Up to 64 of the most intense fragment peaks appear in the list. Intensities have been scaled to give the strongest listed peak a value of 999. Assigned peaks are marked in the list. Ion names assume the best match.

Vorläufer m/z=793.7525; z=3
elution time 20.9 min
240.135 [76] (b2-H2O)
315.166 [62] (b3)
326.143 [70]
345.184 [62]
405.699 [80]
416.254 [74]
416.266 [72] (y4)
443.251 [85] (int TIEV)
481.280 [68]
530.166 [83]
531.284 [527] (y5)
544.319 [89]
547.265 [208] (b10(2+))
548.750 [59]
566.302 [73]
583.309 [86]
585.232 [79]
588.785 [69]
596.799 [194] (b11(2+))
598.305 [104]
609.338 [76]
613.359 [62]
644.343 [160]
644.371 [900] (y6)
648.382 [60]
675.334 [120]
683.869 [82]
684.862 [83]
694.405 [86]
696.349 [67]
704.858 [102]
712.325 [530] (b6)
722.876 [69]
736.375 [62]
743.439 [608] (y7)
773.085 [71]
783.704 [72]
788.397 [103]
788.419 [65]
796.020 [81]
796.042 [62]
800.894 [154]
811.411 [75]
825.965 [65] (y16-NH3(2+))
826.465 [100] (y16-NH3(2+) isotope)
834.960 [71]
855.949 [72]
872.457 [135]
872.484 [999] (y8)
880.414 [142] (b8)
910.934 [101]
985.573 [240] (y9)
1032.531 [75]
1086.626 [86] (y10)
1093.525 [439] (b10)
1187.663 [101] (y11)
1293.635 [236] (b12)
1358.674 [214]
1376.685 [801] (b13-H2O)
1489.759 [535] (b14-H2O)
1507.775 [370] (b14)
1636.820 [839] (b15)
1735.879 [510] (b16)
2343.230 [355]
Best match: KEGYAYPAVNVTTIEVIN[+0.9840]GALR (95%)
Formula: C107H171N27O34
Theoretical neutral mass: 2378.2482 Da
Bonds covered: 12 of 21
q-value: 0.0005
Protein match: Fructose-bisphosphate aldolase (Amuc_0721, B2UQ23)
Species: Akkermansia muciniphila
Measured neutral mass: 2378.236 Da
Order taken from the database: K1-G3, Y4-Y6, P7-A8, V9-N10, G19-R22

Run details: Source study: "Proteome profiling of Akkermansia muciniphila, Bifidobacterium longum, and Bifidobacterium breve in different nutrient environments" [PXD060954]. The sample is from Akkermansia muciniphila ATCC BAA-835. The study asks how glycans shape growth and protein expression of Akkermansia muciniphila, Bifidobacterium breve and Bifidobacterium longum in monoculture and pairwise co-culture. Cultures were grown anaerobically for 24 h in BHI base medium alone or with glucose + N-acetylglucosamine, mucin or arabinoxylan, with three biological replicates each, and analysed by label-free proteomics. Sample details: strain: ATCC BAA-835; treatment: monoculture; medium: BHI base medium; material: cell pellet; time: 24 h. The digesting enzyme was trypsin. The data come from timsTOF Pro.